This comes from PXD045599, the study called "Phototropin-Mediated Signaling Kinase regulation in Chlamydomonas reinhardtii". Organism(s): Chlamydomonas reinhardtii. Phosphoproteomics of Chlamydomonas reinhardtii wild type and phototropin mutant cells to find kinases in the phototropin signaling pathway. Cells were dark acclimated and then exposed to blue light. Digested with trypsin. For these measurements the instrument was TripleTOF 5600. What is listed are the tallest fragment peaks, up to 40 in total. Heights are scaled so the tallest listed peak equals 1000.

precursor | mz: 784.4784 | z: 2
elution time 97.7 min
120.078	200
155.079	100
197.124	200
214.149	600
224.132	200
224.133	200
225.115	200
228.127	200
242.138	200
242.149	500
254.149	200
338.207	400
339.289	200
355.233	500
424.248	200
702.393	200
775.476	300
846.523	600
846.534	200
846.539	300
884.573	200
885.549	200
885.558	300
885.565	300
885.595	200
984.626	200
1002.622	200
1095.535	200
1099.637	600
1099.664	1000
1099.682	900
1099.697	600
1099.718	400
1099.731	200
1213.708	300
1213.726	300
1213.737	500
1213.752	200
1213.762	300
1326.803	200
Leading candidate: QLLNPGVAIVQFLR [90%]
Modified residues: none
Monoisotopic mass: 1566.9246 Da
Matched intensity: 34%
Backbone bonds with an ion: 6 of 13
Stretches of unproven order: Q1-L2, G6-V7, I9-R14
Peak annotations:
ion	m/z
imm(F)	120.078
b2	242.149
internal PGV	254.149
b3-17	338.207
b3	355.233
y6	775.476
y7	846.523
y9	1002.622
y10	1099.664
y11	1213.708
y12	1326.803